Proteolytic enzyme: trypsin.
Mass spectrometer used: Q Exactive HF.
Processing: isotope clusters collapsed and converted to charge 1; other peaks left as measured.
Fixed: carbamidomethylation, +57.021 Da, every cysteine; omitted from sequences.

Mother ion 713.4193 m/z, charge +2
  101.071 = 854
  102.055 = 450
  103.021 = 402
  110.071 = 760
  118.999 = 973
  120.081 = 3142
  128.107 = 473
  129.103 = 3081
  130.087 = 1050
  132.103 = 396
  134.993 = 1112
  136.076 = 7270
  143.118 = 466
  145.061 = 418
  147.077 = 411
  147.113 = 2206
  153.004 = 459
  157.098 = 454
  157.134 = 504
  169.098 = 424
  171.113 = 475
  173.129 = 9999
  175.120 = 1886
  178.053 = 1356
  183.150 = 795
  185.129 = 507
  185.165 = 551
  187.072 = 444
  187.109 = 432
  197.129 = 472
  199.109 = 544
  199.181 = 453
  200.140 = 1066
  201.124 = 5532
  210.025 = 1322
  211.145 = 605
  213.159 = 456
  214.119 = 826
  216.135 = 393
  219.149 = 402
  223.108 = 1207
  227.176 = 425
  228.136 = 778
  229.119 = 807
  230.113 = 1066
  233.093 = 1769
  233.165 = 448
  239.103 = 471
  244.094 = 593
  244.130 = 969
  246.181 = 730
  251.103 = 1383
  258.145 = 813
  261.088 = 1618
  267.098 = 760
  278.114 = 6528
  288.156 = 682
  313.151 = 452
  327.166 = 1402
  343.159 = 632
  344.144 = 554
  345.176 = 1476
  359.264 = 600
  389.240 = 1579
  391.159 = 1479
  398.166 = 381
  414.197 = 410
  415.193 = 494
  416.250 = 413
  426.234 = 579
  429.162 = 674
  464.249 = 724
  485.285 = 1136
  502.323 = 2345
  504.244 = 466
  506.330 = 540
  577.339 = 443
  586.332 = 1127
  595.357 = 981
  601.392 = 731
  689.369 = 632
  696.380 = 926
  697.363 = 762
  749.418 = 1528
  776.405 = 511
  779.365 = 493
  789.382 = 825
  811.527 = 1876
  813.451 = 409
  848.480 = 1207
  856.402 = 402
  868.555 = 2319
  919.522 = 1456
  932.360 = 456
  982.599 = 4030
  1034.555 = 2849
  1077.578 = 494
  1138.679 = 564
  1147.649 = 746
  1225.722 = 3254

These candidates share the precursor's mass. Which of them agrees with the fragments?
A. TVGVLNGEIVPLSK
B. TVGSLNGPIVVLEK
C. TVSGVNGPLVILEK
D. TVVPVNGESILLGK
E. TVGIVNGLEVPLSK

Chosen: C (TVSGVNGPLVILEK). Tally of matched b and y ions: 4 for A, 6 for B, 12 for C, 3 for D and 4 for E.

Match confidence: 99%
Peak assignments: 147.113 = y1 | 389.240 = y3 | 502.323 = y4 | 601.392 = y5 | 811.527 = y7 | 868.555 = y8 | 982.599 = y9 | 1138.679 = y11 | 1225.722 = y12 | 201.124 = b2 | 288.156 = b3 | 345.176 = b4 | 129.103 = y1-H2O | 130.087 = y1-NH3 | 258.145 = y2-H2O | 327.166 = b4-H2O | 426.234 = b5-H2O | 173.129 = a2 | 244.130 = int VSG | 102.055 = immonium E